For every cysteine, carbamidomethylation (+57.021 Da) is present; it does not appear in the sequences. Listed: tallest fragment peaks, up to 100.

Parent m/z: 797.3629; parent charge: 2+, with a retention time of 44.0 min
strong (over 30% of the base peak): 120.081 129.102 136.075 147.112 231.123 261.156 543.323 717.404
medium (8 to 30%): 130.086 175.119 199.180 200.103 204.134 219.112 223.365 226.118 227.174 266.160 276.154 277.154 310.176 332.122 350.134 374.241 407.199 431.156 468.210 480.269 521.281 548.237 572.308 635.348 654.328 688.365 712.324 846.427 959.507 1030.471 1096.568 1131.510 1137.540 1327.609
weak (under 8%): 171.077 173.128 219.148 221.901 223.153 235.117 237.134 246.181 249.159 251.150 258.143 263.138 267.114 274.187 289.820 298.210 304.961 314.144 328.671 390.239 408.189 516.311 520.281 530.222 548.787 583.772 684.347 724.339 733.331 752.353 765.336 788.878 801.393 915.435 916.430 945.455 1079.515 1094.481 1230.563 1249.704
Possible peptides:
1. FSDLTDNFSSPHAR	0.99
Mods: none
Formula: C69H100N20O24
Theoretical neutral mass: 1592.7219 Da
Precursor error: -6.7 ppm
Backbone bonds with an ion: 8 of 13
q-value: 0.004
Protein: Double-stranded RNA-specific editase 1 (Adarb1, Q91ZS8)
Position in protein: 335-348
Organism: Mus musculus
Measured neutral mass: 1592.711 Da
Residues whose order the peaks leave open: F1-D3, P11-A13
Fragment ions: 120.08 is Imm-F, 175.12 is y1, 332.12 is b3-H2O, 350.13 is b3, 480.27 is y4, 654.33 is y6, 801.39 is y7, 915.44 is y8, 916.43 is y8 13C, 1030.47 is y9, 1131.51 is y10

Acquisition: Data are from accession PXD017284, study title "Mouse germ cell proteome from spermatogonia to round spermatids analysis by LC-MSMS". Sample species: Mus musculus. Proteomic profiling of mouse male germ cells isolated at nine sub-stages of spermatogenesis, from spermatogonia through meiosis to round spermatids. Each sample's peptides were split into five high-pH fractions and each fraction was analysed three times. Lysis in urea/thiourea/SDS buffer, DTT reduction, IAM alkylation, trypsin digestion; high-pH reversed-phase fractionation into five fractions; Ultimate 3000 nanoLC with Q Exactive HF data-dependent MS/MS. Sample details: material: male germ cells; fraction: fraction 2. The peptides come from proteins digested with trypsin. Fragmentation was carried out by HCD, with Q Exactive HF as the instrument.